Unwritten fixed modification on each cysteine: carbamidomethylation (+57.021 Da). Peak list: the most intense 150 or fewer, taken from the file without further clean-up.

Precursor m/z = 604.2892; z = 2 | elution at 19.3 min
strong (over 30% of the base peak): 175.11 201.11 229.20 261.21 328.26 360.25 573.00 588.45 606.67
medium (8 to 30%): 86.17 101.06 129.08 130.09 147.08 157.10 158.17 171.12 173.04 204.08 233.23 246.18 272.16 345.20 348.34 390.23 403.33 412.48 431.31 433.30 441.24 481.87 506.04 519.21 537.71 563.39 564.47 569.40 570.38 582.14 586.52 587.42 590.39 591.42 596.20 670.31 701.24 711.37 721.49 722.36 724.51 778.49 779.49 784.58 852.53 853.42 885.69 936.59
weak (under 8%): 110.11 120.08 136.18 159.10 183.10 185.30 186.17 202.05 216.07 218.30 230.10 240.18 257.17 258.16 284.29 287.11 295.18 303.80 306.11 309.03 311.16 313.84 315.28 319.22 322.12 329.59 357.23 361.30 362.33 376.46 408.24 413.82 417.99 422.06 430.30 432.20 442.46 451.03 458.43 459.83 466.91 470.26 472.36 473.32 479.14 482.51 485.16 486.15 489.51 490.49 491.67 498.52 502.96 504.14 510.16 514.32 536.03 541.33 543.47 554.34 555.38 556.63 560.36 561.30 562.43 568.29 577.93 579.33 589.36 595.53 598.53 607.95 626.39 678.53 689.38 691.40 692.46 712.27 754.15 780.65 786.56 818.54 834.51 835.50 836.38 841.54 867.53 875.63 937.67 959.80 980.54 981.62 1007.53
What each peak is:
y1+ +R 175.11
y3+ +SG 319.22
y4+ +A 390.23
y7+ +PSF 721.49
y8+ +G 778.49
y10+ +GT 936.59
y11+ +A 1007.53
b2+ +EA 201.11
b3+ +A 272.16
b5+ +GT 430.30
b9+ 818.54
y1-H2O+ 157.10
b2-H2O+ 183.10
b4-H2O+ 311.16
imm(F) 120.08
y7+ isotope 722.36
y10+ isotope 937.67
Best match: EAAGTGPSFASGR
Confidence: 99%
Other possibilities: n/a
Calculated monoisotopic mass: 1206.5629 Da
Bond coverage: 7 of 12
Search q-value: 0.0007
Source protein: LisH protein (TGME49_314900, A0A125YHD3)
Residues: 350-362

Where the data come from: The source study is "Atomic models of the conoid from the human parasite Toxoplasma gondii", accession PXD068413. The sample comes from Toxoplasma gondii. The proteins were cleaved with trypsin. What were the spectra measured on? Orbitrap Eclipse. Fragments were measured at unit resolution, so match them within 0.5 m/z.